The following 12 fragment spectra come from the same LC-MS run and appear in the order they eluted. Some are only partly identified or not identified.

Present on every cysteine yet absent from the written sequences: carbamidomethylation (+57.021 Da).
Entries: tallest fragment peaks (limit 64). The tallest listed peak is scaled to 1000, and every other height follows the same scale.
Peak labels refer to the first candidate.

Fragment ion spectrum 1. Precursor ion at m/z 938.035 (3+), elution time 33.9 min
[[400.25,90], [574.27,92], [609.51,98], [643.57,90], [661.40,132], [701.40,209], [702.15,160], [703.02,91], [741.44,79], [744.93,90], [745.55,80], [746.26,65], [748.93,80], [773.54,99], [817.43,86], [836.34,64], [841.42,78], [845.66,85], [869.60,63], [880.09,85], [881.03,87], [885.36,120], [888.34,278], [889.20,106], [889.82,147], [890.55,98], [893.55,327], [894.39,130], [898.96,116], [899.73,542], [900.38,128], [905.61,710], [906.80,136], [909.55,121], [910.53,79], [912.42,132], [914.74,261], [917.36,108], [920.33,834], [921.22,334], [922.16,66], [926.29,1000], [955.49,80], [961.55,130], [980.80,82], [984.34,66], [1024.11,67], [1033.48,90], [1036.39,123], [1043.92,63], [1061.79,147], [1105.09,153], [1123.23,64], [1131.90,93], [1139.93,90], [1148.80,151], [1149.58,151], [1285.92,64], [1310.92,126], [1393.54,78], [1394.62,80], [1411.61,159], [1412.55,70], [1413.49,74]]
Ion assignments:
905.61	p-H3PO4^3
701.40	y15^2
1411.61	b19
1105.09	y26^2
1148.80	y27^2
1061.79	y25^2
661.40	y7
1036.39	b14
885.36	y9
917.36	y21^2
773.54	y17^2
609.51	y13^2
574.27	y6
400.25	y4
744.93	y16^2
845.66	y19^2
1393.54	b19-H2O
1412.55	b19+i
1024.11	y24-H2O^2
836.34	y19-H2O^2
Candidates:
1) GGGGNSSSSGSGSGSGSGSPSTGSSGS(ph)SSSPGAR, 0.25
2) GGGGNSSSSGSGSGSGSGSPSTGSSGSS(ph)SSPGAR, 0.15
3) GGGGNSSSSGSGSGSGSGSPSTGSSGSSSS(ph)PGAR, 0.15
4) GGGGNSSSSGSGSGSGSGSPSTGSS(ph)GSSSSPGAR, 0.10
5) none of these, 0.35

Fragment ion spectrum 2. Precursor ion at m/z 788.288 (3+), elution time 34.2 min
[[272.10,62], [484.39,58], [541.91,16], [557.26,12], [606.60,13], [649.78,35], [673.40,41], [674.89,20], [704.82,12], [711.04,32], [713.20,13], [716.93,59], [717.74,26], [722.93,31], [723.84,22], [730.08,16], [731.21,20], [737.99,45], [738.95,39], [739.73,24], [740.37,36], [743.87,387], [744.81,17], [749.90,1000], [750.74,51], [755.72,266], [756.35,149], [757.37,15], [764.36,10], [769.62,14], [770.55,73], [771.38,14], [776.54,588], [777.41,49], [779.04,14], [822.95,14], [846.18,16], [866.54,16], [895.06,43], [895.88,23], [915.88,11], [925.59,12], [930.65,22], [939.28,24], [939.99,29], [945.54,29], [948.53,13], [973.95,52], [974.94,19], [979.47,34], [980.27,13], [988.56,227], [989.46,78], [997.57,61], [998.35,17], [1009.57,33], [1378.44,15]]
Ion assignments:
755.72	p-H3PO4^3
272.10	y2
997.57	b19-H3PO4^2
484.39	y8^2
973.95	y17^2
895.06	y15^2
673.40	y18^3
1009.57	y18^2
945.54	y16^2
674.89	y11^2
Candidates:
1) ESEAGTGSS(ph)EHEDGEREGS(ph)PR, 0.70
2) ESEAGTGS(ph)SEHEDGEREGS(ph)PR, 0.25

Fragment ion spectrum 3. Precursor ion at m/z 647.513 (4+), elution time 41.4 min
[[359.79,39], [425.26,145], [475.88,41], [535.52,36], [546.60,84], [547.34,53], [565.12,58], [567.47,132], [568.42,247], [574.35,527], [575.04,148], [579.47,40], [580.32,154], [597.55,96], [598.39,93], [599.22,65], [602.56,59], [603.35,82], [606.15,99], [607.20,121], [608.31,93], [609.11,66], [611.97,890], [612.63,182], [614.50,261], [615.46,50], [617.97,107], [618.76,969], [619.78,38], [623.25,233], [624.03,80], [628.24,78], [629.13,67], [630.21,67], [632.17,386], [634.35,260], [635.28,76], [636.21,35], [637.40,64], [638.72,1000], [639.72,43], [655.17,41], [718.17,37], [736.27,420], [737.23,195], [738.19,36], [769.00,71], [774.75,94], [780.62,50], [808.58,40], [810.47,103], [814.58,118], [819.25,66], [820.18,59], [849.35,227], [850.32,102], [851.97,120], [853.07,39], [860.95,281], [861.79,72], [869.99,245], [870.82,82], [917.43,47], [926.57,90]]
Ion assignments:
736.27	y6
860.95	b15-H2O^2
869.99	b15^2
623.25	p-H3PO4^4
849.35	y7
737.23	y6+i
425.26	y7^2
607.20	y5
617.97	b10^2 or b16^3
810.47	b14-H2O^2
850.32	y7+i
926.57	b16^2
769.00	b13^2
819.25	b14^2
Candidates:
1) KNDGVKES(ph)S(ph)ESTNTTIEDEDTK, 0.25
2) KNDGVKESS(ph)ES(ph)TNTTIEDEDTK, 0.20
3) KNDGVKES(ph)SES(ph)TNTTIEDEDTK, 0.15
4) KNDGVKESSES(ph)T(ph)NTTIEDEDTK, 0.10
5) none of these, 0.30

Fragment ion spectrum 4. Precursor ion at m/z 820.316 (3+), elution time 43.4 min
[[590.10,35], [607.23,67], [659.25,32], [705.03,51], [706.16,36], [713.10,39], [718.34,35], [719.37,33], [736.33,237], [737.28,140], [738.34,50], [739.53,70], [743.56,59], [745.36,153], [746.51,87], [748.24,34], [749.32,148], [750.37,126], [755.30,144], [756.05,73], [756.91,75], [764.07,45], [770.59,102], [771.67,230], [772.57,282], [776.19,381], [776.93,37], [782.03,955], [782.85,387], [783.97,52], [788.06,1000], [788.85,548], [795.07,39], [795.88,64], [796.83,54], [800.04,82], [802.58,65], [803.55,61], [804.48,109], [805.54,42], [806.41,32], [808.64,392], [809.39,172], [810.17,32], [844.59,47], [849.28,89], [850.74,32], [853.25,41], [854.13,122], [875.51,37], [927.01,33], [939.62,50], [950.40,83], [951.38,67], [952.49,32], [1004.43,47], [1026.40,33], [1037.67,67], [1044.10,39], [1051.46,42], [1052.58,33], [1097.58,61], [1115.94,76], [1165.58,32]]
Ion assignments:
788.06	p-H3PO4^3
782.03	y13^2
736.33	y6
755.30	b13^2
737.28	y6+i
849.28	y7
950.40	y8
756.91	b14-H3PO4^2
607.23	y5
1051.46	y9
1026.40	b9
1052.58	y9+i
1165.58	y10
Candidates:
1) NDGVKES(ph)SES(ph)TNTTIEDEDTK, 0.40
2) NDGVKESS(ph)ES(ph)TNTTIEDEDTK, 0.20
3) NDGVKES(ph)SEST(ph)NTTIEDEDTK, 0.15
4) NDGVKES(ph)S(ph)ESTNTTIEDEDTK, 0.15
5) none of these, 0.10

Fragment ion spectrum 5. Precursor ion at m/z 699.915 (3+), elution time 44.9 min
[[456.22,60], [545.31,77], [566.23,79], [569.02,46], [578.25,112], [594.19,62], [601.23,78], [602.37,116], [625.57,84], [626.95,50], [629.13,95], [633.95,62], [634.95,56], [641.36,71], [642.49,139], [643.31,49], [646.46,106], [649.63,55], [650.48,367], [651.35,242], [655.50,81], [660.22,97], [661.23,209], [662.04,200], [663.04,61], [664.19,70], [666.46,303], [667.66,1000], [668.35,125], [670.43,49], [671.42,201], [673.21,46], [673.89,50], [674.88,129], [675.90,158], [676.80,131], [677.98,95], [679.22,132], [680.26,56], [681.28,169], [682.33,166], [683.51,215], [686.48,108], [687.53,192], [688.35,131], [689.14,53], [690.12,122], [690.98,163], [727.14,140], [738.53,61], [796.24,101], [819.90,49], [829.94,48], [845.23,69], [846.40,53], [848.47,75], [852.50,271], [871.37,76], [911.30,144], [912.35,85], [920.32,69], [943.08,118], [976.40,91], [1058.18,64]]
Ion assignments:
667.66	p-H3PO4^3
681.28	y5
911.30	y7
727.14	b6
943.08	b8
578.25	y9^2
686.48	y11^2
796.24	y6
660.22	b12-H3PO4^2
629.13	b6-H3PO4
976.40	b16^2
566.23	y4
545.31	b10-H3PO4^2
664.19	y5-NH3
845.23	b8-H3PO4
1058.18	b9
594.19	b10^2
Candidates:
1) S(ph)LDSDESEDEDDDYQQK, 0.55
2) SLDS(ph)DESEDEDDDYQQK, 0.40

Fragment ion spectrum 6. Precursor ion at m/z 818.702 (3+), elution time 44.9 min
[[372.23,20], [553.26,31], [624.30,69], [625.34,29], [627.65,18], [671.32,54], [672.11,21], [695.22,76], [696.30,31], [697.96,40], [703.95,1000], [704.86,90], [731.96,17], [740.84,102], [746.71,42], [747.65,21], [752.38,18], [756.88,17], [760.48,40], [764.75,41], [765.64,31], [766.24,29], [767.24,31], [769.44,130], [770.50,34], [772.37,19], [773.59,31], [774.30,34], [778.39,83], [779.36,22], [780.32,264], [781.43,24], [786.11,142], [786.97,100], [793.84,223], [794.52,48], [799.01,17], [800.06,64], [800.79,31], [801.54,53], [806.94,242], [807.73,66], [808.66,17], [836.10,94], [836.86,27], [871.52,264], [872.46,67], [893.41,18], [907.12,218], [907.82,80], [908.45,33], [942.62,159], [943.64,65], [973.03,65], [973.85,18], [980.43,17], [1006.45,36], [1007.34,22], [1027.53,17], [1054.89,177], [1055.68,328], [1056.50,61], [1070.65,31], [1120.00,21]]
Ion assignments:
703.95	y19^3
871.52	y15^2
907.12	y16^2
1054.89	y19^2
942.62	y17^2
786.11	p-H3PO4^3
769.44	y13-H2O^2
740.84	y20-H2O^3
836.10	y14^2
778.39	y13^2
624.30	b6-H2O
1070.65	y20-H3PO4^2
553.26	b5-H2O
766.24	b8-H2O
Candidates:
1) ESEPQAAADATEVKES(ph)TEEKPK, 0.60
2) ESEPQAAADATEVKEST(ph)EEKPK, 0.35

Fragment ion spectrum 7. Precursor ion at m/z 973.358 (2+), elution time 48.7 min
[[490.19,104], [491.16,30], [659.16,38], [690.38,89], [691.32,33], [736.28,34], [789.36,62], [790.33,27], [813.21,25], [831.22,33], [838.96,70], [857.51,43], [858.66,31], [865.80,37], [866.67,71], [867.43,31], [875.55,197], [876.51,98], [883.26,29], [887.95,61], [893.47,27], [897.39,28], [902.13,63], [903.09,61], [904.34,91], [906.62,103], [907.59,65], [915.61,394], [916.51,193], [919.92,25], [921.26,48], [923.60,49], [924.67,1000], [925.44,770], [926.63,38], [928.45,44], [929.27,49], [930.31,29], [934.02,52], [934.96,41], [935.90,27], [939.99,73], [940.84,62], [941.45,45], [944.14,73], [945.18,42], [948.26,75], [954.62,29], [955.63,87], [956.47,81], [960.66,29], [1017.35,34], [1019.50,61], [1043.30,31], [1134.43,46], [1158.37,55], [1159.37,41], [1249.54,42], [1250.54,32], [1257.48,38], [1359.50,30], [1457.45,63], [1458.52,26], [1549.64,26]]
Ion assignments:
924.67	p-H3PO4^2
690.38	b6-H3PO4
1457.45	b12-H3PO4
1158.37	y9
929.27	y7
1159.37	y9+i
659.16	b5
1017.35	b8
691.32	b6-H3PO4+i
930.31	y7+i
1549.64	y12
1458.52	b12-H3PO4+i
Candidates:
1) KTS(ph)FDENDS(ph)EELEDK, 0.70
2) KT(ph)SFDENDS(ph)EELEDK, 0.20

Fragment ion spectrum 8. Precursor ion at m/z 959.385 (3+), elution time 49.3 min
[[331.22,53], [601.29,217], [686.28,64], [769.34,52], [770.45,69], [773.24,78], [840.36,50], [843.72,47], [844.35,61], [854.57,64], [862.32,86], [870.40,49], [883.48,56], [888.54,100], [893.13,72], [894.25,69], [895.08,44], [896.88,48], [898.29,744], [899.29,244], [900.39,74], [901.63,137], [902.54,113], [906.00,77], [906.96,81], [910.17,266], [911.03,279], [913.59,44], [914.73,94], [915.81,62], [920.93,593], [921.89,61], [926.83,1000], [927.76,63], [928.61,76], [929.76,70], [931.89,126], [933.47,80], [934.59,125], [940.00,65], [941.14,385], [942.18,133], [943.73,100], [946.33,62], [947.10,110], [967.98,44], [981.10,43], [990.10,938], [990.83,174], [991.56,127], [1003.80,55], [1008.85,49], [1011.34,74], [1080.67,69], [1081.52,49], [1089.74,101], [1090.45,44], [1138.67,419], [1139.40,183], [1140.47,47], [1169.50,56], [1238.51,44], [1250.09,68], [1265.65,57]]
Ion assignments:
926.83	p-H3PO4^3
990.10	y20^2
1138.67	y23^2
941.14	y20-H3PO4^2 or y19^2
601.29	b6
1139.40	y11
1089.74	y23-H3PO4^2 or y22^2
933.47	b20^2
773.24	y7
1011.34	y9
770.45	y15^2
854.57	y17^2
686.28	y6
844.35	y8
1169.50	b12
1140.47	y11+i
967.98	b21-H3PO4^2
Candidates:
1) EAAEAEPAEPSSPAAEAEGAS(ph)ASSTSS(ph)PK, 0.35
2) EAAEAEPAEPSSPAAEAEGAS(ph)ASSTS(ph)SPK, 0.20
3) EAAEAEPAEPSSPAAEAEGAS(ph)ASS(ph)TSSPK, 0.10
4) EAAEAEPAEPSSPAAEAEGAS(ph)ASST(ph)SSPK, 0.10
5) none of these, 0.25

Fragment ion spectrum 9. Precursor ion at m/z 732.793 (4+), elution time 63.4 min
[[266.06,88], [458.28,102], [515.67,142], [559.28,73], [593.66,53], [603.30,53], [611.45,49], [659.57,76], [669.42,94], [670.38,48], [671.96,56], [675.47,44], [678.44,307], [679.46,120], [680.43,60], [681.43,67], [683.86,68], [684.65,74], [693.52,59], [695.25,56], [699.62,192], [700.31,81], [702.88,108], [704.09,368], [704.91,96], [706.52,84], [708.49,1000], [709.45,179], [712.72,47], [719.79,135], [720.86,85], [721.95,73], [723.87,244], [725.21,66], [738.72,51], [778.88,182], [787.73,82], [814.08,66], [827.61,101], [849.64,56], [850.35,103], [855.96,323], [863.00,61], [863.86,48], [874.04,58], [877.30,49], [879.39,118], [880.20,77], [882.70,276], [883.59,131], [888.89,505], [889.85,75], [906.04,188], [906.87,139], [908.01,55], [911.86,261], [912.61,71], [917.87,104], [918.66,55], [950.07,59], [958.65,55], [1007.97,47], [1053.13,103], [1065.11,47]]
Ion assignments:
708.49	p-H3PO4^4
515.67	b9^2
719.79	b13^2
1053.13	b18^2
458.28	b8^2
827.61	y12^2
559.28	b10^2
814.08	y13-H3PO4^2
725.21	y5
863.00	y13^2
950.07	y15^2
695.25	b6-H2O
958.65	y16-H3PO4^2
611.45	y4
1065.11	y17^2
Candidates:
1) IGHHS(ph)TSDDSSAYRS(ph)VDEVNYWDK, 0.25
2) IGHHSTS(ph)DDSSAYRS(ph)VDEVNYWDK, 0.15
3) IGHHST(ph)SDDSSAYRS(ph)VDEVNYWDK, 0.10
4) IGHHS(ph)TSDDSS(ph)AYRSVDEVNYWDK, 0.10
5) none of these, 0.40

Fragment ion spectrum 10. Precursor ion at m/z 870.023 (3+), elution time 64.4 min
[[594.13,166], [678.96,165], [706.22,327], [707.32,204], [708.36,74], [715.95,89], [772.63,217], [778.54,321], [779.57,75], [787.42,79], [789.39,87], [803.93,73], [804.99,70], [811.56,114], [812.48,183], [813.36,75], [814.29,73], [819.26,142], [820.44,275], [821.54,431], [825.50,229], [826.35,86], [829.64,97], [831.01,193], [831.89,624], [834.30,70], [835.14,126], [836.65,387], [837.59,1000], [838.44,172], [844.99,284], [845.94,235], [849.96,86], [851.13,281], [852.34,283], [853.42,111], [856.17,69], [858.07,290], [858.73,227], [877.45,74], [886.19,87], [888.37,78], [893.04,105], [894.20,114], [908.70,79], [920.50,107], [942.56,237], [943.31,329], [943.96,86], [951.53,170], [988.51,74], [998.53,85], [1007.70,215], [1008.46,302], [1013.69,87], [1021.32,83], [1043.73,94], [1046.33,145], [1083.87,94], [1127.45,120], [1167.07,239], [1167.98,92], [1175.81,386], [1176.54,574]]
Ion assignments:
837.59	p-H3PO4^3
1175.81	y21^2
706.22	y6
844.99	b16^2
951.53	y16^2
594.13	b7 or b12-H2O^2
819.26	y7
1127.45	y20^2
920.50	y8
1043.73	y18^2
1021.32	y9
Candidates:
1) GSLPPAALES(ph)SDS(ph)TNTTIEDEDAK, 0.25
2) GSLPPAALESS(ph)DS(ph)TNTTIEDEDAK, 0.15
3) GSLPPAALES(ph)S(ph)DSTNTTIEDEDAK, 0.15
4) GSLPPAALES(ph)SDST(ph)NTTIEDEDAK, 0.10
5) none of these, 0.35

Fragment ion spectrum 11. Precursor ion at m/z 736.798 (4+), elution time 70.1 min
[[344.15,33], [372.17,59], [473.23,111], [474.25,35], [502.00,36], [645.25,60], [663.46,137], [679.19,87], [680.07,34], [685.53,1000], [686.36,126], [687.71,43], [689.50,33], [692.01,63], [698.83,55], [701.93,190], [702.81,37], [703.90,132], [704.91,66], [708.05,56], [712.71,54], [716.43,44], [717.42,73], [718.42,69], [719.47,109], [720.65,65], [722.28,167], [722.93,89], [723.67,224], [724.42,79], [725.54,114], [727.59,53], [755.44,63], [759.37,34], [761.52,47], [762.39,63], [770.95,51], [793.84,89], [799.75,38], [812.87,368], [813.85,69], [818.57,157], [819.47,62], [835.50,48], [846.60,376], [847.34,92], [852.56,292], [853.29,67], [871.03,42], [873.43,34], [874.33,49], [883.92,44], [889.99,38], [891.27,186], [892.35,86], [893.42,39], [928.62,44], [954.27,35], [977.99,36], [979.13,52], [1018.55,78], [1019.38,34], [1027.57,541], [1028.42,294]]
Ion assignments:
685.53	y17^3
1027.57	y17^2
846.60	y22-H2O^3
812.87	y21-H2O^3
852.56	y22^3
891.27	b8
663.46	b6
473.23	b4-H2O
762.39	b7
645.25	b6-H2O
372.17	b3-H2O
770.95	y12^2
835.50	y13^2
871.03	y14^2
977.99	b18-H3PO4^2
474.25	b4-H2O+i
873.43	b8-H2O
Candidates:
1) EFITGDVEPTDAESAWHS(ph)ENEEEDK, 0.55
2) EFITGDVEPTDAES(ph)AWHSENEEEDK, 0.45

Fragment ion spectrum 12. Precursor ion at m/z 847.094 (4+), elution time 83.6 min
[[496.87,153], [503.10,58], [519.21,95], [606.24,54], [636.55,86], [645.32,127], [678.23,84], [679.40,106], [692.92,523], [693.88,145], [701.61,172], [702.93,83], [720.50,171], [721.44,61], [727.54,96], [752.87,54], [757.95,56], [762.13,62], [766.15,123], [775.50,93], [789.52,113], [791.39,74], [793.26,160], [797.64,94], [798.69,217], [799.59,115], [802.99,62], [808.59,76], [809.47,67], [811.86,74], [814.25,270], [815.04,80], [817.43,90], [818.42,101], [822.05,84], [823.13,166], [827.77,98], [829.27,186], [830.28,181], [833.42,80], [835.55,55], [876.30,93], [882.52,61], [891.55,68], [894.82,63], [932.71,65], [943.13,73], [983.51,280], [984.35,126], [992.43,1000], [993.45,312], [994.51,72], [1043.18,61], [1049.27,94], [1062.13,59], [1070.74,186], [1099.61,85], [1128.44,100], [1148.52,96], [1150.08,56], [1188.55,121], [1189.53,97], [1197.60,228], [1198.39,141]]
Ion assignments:
992.43	b7 or y25^2
692.92	b11-H2O^2
1197.60	y29^2
1070.74	b20^2
829.27	b6
720.50	y10
496.87	b7^2
645.32	b10^2 or y9-H2O
1188.55	b9
1189.53	b9+i
1148.52	y16-H3PO4 or y29-H3PO4^2
519.21	y7
1049.27	y26^2
817.43	y12-NH3
1099.61	y27^2
891.55	y13
894.82	y24-H3PO4^2
721.44	y10+i
606.24	y8
752.87	y20^2
Candidates:
1) HFTEQWYPVTLPTGS(ph)GGSGGMGS(ph)GGGGGSGGGSGGK, 0.20
2) HFTEQWYPVTLPTGSGGS(ph)GGMGS(ph)GGGGGSGGGSGGK, 0.15
3) HFTEQWYPVTLPTGS(ph)GGS(ph)GGMGSGGGGGSGGGSGGK, 0.10
4) HFTEQWYPVTLPT(ph)GSGGSGGMGS(ph)GGGGGSGGGSGGK, 0.10
5) none of these, 0.45

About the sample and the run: Sample source (organism): Mus musculus. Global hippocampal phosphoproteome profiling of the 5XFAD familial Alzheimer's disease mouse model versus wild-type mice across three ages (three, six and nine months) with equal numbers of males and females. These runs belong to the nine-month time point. Hippocampus lysed in 2% SDS with protease/phosphatase inhibitors, FASP digestion with LysC/trypsin, C18 desalting, TiO2 phosphopeptide enrichment; 300 ng injected, randomized; NanoAcquity UPLC with Orbitrap Elite LC-MS/MS. Recorded for this sample: material: hippocampus; time: 9 months of age; extract: TiO2-enriched phosphopeptides. Proteins were digested with trypsin. Setup: LTQ Orbitrap Elite, CID. Fragment m/z values are accurate only to about 0.5.